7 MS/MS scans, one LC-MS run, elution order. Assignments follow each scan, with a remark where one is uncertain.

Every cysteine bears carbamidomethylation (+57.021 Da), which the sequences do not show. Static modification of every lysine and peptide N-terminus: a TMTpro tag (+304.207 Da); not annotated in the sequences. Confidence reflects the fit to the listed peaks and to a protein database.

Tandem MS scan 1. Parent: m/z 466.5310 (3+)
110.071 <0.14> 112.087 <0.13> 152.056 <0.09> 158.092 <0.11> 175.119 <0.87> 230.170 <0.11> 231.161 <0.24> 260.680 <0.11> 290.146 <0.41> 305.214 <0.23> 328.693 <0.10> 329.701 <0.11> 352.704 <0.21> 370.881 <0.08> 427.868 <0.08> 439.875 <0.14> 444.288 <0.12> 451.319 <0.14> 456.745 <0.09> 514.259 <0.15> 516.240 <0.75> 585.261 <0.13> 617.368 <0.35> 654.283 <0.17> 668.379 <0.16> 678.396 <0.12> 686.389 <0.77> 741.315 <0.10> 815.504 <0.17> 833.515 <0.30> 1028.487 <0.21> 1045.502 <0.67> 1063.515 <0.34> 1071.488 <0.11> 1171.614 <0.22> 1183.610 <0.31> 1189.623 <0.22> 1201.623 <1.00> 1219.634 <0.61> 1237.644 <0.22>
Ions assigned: immonium R-NH3 (112.087), y1-NH3 (158.092), y1 (175.119), b1++ (231.161), y2 (290.146), tag ion (305.214), y4 (516.240), y5-H3PO4 (585.261), b3-H3PO4 (617.368)
Peptide call: RSS[Phospho]S[Phospho]PEDR (75%) or RS[Phospho]SS[Phospho]PEDR (20%)
The fragments leave the site open.
Precursor neutral mass: 1396.571 Da

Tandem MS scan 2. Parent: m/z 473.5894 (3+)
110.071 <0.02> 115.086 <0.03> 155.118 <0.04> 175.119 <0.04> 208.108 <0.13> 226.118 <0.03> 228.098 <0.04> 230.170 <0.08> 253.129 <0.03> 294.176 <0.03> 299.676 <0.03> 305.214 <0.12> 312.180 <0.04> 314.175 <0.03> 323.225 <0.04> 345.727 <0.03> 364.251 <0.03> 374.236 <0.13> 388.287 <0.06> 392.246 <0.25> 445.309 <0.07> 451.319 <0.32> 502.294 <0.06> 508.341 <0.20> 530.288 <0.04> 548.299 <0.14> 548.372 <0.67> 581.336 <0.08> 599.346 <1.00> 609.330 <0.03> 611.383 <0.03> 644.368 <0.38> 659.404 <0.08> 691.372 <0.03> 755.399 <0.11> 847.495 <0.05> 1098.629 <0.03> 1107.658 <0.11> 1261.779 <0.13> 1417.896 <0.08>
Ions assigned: tag ion (305.214), a1 (364.251), b1 (392.246), y1 (451.319), b3-H3PO4 (548.299), y2 (548.372), y3-NH3 (659.404)
Peptide call: SSS[Phospho]PQPK (85%) or SS[Phospho]SPQPK (15%)
The fragments leave the site open.
Calculated mass: 1417.7463 Da
Backbone bonds with an ion: 3 of 6
Precursor neutral mass: 1417.746 Da

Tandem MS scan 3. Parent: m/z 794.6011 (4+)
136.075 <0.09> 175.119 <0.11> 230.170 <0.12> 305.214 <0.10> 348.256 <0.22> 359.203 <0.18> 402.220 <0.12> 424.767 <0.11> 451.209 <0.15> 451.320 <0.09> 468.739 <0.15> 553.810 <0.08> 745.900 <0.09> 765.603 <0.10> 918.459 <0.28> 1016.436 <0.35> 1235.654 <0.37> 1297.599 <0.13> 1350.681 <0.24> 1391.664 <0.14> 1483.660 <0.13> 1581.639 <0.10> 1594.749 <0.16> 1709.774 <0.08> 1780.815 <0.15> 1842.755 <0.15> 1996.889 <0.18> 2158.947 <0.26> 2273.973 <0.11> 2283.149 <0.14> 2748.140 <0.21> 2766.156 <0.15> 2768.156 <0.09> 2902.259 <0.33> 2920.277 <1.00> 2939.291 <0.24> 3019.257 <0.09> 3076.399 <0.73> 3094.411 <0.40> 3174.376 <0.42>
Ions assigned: immonium Y (136.075), y1 (175.119), tag ion (305.214), y3 (359.203), b5-H3PO4++ (402.220), y5++ (424.767), b5++ (451.209), y7++ (553.810), b6-H3PO4 (918.459), b6 (1016.436), y8 (1235.654), b9-H3PO4 (1297.599), y9 (1350.681), b11-H3PO4 (1483.660), b11 (1581.639), y11 (1594.749), y12 (1709.774), y13 (1780.815), b14-H3PO4 (1842.755), y15 (1996.889)
Peptide call: GRS[Phospho]TDDYSEADEDDEEEGKPSR (70%) or GRST[Phospho]DDYSEADEDDEEEGKPSR (30%)
The fragments leave the site open.
Precursor neutral mass: 3174.375 Da

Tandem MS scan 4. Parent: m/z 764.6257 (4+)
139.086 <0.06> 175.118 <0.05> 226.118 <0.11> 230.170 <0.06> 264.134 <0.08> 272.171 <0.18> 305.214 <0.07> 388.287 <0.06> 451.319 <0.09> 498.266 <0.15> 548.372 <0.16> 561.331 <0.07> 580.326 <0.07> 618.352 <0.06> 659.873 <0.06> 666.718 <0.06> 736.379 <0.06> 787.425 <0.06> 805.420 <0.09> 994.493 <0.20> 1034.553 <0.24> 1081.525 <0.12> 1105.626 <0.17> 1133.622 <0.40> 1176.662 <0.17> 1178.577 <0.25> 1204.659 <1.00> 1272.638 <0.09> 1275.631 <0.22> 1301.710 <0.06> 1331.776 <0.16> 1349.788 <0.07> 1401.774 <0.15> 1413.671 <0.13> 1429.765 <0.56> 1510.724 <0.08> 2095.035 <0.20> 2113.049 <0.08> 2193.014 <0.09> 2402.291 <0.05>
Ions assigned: y1 (175.118), int PQ (226.118), y2 (272.171), tag ion (305.214), y4 (498.266), y9 (994.493), b8 (1034.553), y10 (1081.525), a9 (1105.626), b9 (1133.622), a10 (1176.662), y11 (1178.577), b10 (1204.659), y12 (1275.631), b11 (1301.710), a12 (1401.774), b12 (1429.765)
Peptide call: RSPASSGSVAPQPSS[Phospho]PPSPAQAEPEPR (75%) or RSPASSGSVAPQPS[Phospho]SPPSPAQAEPEPR (15%)
The fragments leave the site open.
Precursor neutral mass: 3054.474 Da

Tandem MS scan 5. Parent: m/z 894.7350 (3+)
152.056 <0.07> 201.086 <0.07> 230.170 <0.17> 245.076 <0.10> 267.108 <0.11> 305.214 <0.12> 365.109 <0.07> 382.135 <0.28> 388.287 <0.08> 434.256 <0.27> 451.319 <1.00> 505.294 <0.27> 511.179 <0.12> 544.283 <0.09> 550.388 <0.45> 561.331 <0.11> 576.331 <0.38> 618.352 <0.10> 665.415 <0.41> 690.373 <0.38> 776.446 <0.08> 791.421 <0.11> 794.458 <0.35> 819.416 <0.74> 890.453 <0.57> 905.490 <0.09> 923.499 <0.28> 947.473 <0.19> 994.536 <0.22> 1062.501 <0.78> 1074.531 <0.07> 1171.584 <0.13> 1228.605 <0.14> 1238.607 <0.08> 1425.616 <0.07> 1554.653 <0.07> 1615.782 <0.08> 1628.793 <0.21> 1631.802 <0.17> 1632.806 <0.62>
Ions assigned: int EA (201.086), int DE (245.076), tag ion (305.214), b1 (434.256), y1 (451.319), b2 (505.294), y2 (550.388), b3 (576.331), y3 (665.415), b4 (690.373), y4-H2O (776.446), a5 (791.421), y4 (794.458), b5 (819.416), b6 (890.453), y5-H2O (905.490), y5 (923.499), b7 (947.473), y6 (994.536), b8 (1062.501), y8 (1238.607)
Peptide call: EAANEAGDSS[Phospho]QDEAEEDVK (65%) or EAANEAGDS[Phospho]SQDEAEEDVK (30%)
The fragments leave the site open.
Precursor neutral mass: 2681.183 Da

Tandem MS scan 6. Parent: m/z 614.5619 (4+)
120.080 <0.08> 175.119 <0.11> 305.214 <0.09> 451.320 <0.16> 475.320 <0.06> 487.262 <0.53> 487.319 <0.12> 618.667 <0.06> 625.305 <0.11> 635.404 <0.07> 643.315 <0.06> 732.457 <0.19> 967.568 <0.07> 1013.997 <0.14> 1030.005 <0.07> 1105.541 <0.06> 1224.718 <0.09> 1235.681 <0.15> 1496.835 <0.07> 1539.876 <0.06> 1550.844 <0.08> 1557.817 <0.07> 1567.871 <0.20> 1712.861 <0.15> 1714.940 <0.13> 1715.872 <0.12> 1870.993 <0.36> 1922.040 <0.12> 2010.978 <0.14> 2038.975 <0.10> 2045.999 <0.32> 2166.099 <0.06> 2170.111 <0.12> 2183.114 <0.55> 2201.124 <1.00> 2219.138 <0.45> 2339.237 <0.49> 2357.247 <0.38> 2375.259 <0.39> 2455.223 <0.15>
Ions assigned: immonium F (120.080), y1 (175.119), tag ion (305.214), y5 (487.262), y7-H3PO4 (643.315), b3 (967.568), y11-H3PO4 (1105.541), b5-NH3 (1235.681), b7 (1496.835), a8 (1539.876), b8-NH3 (1550.844), b8 (1567.871), b9 (1714.940), b11-H3PO4 (1870.993), precursor (2455.223)
Peptide call: DKDREPFAFSS[Phospho]PASGR (75%) or DKDREPFAFS[Phospho]SPASGR (15%)
The fragments leave the site open.
Precursor neutral mass: 2454.218 Da

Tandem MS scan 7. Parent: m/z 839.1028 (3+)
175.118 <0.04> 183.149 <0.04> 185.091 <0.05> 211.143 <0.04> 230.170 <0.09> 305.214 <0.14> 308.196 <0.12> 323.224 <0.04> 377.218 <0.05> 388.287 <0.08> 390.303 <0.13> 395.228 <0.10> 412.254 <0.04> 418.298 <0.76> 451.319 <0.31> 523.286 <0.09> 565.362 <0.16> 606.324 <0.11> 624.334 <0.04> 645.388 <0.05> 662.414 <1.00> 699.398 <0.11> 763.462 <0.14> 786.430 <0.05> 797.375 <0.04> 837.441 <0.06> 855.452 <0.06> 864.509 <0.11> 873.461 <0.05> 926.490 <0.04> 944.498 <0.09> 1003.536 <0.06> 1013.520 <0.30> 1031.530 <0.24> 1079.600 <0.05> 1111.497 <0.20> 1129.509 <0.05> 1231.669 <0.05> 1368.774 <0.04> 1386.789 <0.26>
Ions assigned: int PL-CO (183.149), int SP (185.091), int PL (211.143), tag ion (305.214), int PPL (308.196), a1 (390.303), int SPPL (395.228), b1 (418.298), y1 (451.319), int PPLSQ (523.286), y2 (565.362), int PPLSQT (624.334), y3-NH3 (645.388), y3 (662.414), b4-H3PO4 (699.398), y4 (763.462), b5-H3PO4 (786.430), b4 (797.375), y5 (864.509), b6-H3PO4 (873.461), b7-H3PO4 (944.498), b8-H3PO4 (1031.530), y7 (1079.600), b8-H2O (1111.497), b8 (1129.509), y10-H2O (1368.774), y10 (1386.789)
Peptide call: LPS[Phospho]DSSASPPLSQTTPNK (90%) or LPSDS[Phospho]SASPPLSQTTPNK (5%)
The fragments leave the site open.
Calculated mass: 2514.2864 Da
Backbone bonds with an ion: 9 of 17
Precursor neutral mass: 2514.287 Da

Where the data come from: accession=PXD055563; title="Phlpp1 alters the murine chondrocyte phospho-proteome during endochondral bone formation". This sample is of Mus musculus origin. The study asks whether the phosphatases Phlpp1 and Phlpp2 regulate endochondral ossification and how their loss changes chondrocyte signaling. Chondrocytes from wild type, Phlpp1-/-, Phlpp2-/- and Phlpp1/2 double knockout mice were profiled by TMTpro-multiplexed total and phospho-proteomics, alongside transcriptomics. Cleaved with trypsin. Spectra were acquired on Orbitrap Fusion Lumos.